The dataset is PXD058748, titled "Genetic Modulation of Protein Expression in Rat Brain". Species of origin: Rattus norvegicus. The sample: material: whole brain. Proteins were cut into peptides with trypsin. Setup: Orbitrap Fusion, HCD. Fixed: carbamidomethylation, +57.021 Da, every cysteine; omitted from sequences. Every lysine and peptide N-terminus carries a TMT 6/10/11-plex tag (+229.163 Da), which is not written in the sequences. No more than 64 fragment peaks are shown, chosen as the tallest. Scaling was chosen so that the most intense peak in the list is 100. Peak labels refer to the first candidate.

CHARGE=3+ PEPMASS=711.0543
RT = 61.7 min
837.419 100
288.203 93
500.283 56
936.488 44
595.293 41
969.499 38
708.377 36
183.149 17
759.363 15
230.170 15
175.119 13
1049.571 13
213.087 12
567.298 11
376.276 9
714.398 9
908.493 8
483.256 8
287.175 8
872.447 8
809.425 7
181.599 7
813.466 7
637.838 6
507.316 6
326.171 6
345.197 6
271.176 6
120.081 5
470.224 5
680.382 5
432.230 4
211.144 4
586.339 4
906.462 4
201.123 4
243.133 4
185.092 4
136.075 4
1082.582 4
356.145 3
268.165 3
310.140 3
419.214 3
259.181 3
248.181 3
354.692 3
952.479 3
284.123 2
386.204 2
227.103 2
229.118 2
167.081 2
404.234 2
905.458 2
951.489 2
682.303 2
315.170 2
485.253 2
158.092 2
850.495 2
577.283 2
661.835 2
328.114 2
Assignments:
175.119  y1
288.203  y2
500.283  y4
759.363  y7
872.447  y8
969.499  y9
485.253  y9++
1082.582  y10
345.197  b1
432.230  b2
595.293  b3
708.377  b4
837.419  b5
936.488  b6
1049.571  b7
158.092  y1-NH3
271.176  y2-NH3
386.204  y3-NH3
483.256  y4-NH3
951.489  y9-H2O
952.479  y9-NH3
577.283  b3-H2O
404.234  a2
567.298  a3
680.382  a4
809.425  a5
908.493  a6
183.149  internal LP-CO
185.092  internal DP-CO
201.123  internal EV-CO
211.144  internal LP
213.087  internal DP
229.118  internal EV
243.133  internal IE
268.165  internal PLG
326.171  internal PDL
328.114  internal DPD
470.224  internal PLGSD
136.075  imm Y
230.170  cleaved tag
Proposed peptides:
- DSYIEVLLPLGSDPDLR (confidence 0.99)
Molecular formula: C93[13C]4H156N21[15N]O31; Theoretical neutral mass: 2130.1411 Da; Mass error: -0.0 ppm; Intensity explained: 86%; Source protein: Acyl-CoA thioesterase 9 (Acot9, F7ETS0); Protein's organism: Rattus norvegicus; Observed mass: 2130.141 Da; Stretches of unproven order: G11-D13, P14-D15